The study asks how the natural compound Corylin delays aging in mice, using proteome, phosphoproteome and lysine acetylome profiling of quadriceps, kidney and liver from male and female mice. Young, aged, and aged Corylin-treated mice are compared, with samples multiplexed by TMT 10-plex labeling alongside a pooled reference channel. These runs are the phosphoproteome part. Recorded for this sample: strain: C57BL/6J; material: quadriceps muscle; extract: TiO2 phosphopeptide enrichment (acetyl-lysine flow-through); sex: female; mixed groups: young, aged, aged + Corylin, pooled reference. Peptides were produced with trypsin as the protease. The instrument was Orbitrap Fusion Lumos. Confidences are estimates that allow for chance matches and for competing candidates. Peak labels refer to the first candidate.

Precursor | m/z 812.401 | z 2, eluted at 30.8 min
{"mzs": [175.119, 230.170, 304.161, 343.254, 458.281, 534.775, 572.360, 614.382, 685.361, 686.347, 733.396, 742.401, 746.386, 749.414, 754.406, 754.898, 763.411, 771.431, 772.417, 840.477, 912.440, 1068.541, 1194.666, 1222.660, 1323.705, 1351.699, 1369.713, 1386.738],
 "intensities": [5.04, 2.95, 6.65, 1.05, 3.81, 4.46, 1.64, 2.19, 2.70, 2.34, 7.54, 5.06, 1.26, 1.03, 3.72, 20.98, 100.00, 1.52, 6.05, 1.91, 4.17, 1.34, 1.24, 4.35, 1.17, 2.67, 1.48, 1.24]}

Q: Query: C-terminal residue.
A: R = arginine.

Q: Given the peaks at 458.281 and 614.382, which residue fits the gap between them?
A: Observed 156.101, residue mass 156.101, matched to arginine (R).

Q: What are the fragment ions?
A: {"175.119": "y1 +R", "304.161": "y2 +E", "343.254": "b1 +[+229.1629]-I", "458.281": "b2 +D", "614.382": "b3 +R", "840.477": "b5 +PE", "686.347": "y6-98", "912.440": "y8-98", "1068.541": "y9-98", "534.775": "y9-98^2+", "1222.660": "b9-98", "1351.699": "b10-98", "763.411": "precursor-98^2+", "230.170": "cleaved tag"}

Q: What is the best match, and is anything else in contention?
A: [+229.1629]-IDRPEAIS[+79.9663]EER
Confidence: very strong
Other contenders: nothing close

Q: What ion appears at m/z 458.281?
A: m/z 458.281: b2, the first 2 residues (ID), charge 1+.